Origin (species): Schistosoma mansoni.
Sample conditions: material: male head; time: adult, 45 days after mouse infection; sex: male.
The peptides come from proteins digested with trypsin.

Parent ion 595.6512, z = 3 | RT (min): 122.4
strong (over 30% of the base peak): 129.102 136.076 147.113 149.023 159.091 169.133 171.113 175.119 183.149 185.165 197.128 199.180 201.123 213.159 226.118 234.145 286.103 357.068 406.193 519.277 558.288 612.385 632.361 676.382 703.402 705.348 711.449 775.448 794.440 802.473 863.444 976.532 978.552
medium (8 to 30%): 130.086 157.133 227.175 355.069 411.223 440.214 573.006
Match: NKDPLNDSVVALLGDSK
Posterior probability: 90%
Elemental formula: C76H129N21O28 | Monoisotopic mass: 1783.9316 Da | Precursor mass error: +0.1 ppm | Bond coverage: 7 of 16 | Neutral mass: 1783.932 Da | Residues whose order the peaks leave open: N1-V9, G14-D15
Identified fragments: 129.102 y1-H2O, 130.086 y1-NH3, 147.113 y1, 226.118 b2-NH3, 234.145 y2, 406.193 y4, 440.214 int DPLN, 519.277 y5, 632.361 y6, 703.402 y7, 802.473 y8